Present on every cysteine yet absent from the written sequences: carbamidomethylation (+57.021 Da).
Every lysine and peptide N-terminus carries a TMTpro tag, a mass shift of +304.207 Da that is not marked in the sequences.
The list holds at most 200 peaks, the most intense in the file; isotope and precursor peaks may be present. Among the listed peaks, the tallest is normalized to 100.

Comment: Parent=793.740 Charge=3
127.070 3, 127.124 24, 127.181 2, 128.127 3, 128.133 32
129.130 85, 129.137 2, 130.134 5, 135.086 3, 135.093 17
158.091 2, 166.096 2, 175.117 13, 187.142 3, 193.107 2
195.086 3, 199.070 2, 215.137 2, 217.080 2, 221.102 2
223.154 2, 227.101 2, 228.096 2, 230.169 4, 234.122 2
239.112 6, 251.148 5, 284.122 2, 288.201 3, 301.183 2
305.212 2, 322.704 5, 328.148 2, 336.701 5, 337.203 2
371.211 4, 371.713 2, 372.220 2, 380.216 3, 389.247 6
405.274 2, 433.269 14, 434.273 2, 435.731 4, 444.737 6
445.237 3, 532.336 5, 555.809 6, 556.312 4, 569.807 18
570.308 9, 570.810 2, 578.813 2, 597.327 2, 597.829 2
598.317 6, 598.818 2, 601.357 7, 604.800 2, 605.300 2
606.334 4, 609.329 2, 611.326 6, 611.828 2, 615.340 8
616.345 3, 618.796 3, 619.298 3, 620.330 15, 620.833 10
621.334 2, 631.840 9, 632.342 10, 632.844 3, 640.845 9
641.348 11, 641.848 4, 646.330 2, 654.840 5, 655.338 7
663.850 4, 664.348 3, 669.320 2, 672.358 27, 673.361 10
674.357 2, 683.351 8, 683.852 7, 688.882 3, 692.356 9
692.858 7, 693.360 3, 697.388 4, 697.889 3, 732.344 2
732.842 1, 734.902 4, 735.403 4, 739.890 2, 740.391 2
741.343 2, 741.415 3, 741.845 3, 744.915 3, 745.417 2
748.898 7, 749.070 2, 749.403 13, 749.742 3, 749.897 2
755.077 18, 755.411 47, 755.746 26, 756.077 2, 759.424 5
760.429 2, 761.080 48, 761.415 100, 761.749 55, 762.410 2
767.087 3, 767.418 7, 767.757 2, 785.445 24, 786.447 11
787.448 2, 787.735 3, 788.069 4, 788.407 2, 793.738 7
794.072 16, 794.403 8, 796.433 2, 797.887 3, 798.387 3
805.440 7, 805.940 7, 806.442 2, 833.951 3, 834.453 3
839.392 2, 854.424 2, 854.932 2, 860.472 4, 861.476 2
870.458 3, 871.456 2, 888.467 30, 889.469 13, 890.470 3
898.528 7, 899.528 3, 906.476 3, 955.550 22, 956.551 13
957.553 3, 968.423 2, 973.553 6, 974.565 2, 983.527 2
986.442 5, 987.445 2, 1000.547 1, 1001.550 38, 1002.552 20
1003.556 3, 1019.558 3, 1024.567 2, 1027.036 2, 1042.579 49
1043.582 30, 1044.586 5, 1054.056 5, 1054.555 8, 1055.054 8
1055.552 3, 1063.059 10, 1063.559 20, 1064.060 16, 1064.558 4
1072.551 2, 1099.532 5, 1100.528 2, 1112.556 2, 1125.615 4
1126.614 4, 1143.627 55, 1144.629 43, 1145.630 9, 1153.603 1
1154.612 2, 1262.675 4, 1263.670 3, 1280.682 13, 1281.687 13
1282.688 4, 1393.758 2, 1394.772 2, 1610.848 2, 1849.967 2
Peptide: QVS(ph)ASELHTSGILGPETLR (high)
Modifications: phosphorylation on S3
Backbone bonds with an ion: 14 of 18
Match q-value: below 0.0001
Precursor neutral mass: 2378.198 Da
Order not shown by the fragments: S3-E6, P15-E16
Fragment annotation: precursor-H3PO4^3 M+1 = 761.415; tag reporter = 129.130; y11 = 1143.627; precursor-H3PO4^3 M+2 = 761.749; y10 = 1042.579; precursor-H3PO4^3 = 761.080; y11 M+1 = 1144.629; b7-H3PO4 = 1001.550; tag reporter = 128.133; b6-H3PO4 = 888.467; y10 M+1 = 1043.582; y6 = 672.358; y7 = 785.445; tag reporter = 127.124; y9 = 955.550; b7-H3PO4 M+1 = 1002.552; b8-H3PO4^2 = 569.807; precursor^3 M+1 = 794.072; b9-H3PO4^2 = 620.330; b1 = 433.269; y12 = 1280.682; y12 M+1 = 1281.687; y1 = 175.117; y9 M+1 = 956.551; b6-H3PO4 M+1 = 889.469; y12^2 M+1 = 641.348; y7 M+1 = 786.447; y6 M+1 = 673.361; y12-H2O^2 M+1 = 632.342; b9-H3PO4^2 M+1 = 620.833; b8-H3PO4^2 M+1 = 570.308; y12^2 = 640.845; y11 M+2 = 1145.630; y12-H2O^2 = 631.840; b11-H3PO4^2 = 692.356; b18-H3PO4^2 M+1 = 1054.555; y5 = 615.340; precursor^3 M+2 = 794.403; b18-H3PO4^2 M+2 = 1055.054; b11-H3PO4^2 M+1 = 692.858; y6-NH3 = 655.338; b12-H3PO4^2 = 748.898; precursor^3 = 793.738; b3-H3PO4 = 601.357; y8 = 898.528; y3 = 389.247; internal HT = 239.112; y5-NH3 = 598.317; b5-H3PO4 = 759.424; tag reporter = 130.134; y10 M+2 = 1044.586; b6 = 986.442; b7 = 1099.532; internal LH = 251.148; b18-H3PO4^2 = 1054.056; b2 = 532.336; y12^2 M+2 = 641.848; y11-H2O = 1125.615; b10-H3PO4^2 = 663.850; y12 M+2 = 1282.688; y12-H2O = 1262.675; y11-H2O M+1 = 1126.614; precursor-H2O^3 M+1 = 788.069; y13^2 = 697.388; y12-H2O M+1 = 1263.670; y8 M+1 = 899.528; y13^2 M+1 = 697.889; b7-H3PO4 M+2 = 1003.556; b18-H3PO4^2 M+3 = 1055.552; b10-H3PO4^2 M+1 = 664.348; y12-H2O^2 M+2 = 632.844; tag reporter = 128.127; y2 = 288.201; b8^2 = 618.796; y5 M+1 = 616.345; b11-H3PO4^2 M+2 = 693.360; y9 M+2 = 957.553; b12^2 M+1 = 798.387; b14-H3PO4^2 = 833.951; b8^2 M+1 = 619.298; b6-H3PO4 M+2 = 890.470; b11^2 M+1 = 741.845; b14-H3PO4^2 M+1 = 834.453; b12^2 = 797.887; precursor-H2O^3 = 787.735; internal TL-CO = 187.142; internal PE = 227.101; b6-H2O = 968.423; y1-NH3 = 158.091; b9-H3PO4^2 M+2 = 621.334; y13 = 1393.758; cleaved tag = 305.212; a1 = 405.274; internal SE = 217.080; b11-H2O^2 = 732.344; y13 M+1 = 1394.772; b1 M+1 = 434.273; internal LH-CO = 223.154; internal PET = 328.148; b5-H3PO4 M+1 = 760.429; b6 M+1 = 987.445; y10-H2O = 1024.567; b11^2 = 741.343; b8-H3PO4^2 M+2 = 570.810; internal HT-H2O = 221.102; precursor-H2O^3 M+2 = 788.407; tag reporter = 129.137; b13^2 M+1 = 854.932; internal GPE = 284.122; internal SE-H2O = 199.070; b5-H2O = 839.392; b9^2 = 669.320; y7 M+2 = 787.448; b7 M+1 = 1100.528; y5-H2O = 597.327; b13^2 = 854.424; y3-NH3 = 372.220; internal TL = 215.137; b11-H2O^2 M+1 = 732.842

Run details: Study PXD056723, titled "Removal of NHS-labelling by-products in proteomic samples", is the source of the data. The study's record names Homo sapiens and Bos taurus. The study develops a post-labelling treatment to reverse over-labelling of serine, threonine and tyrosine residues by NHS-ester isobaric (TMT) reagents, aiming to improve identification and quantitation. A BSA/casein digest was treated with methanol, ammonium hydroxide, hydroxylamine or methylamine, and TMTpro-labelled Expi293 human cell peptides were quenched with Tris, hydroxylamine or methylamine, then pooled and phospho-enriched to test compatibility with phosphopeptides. Conditions of this sample: strain: Expi293; material: cell line tryptic peptides; treatment: pooled quench conditions; extract: phosphopeptide enriched (Zr IMAC); pooled channels: Tris, hydroxylamine, methylamine quench. The proteins were cleaved with trypsin. Precursors were fragmented using HCD; instrument: Orbitrap Ascend.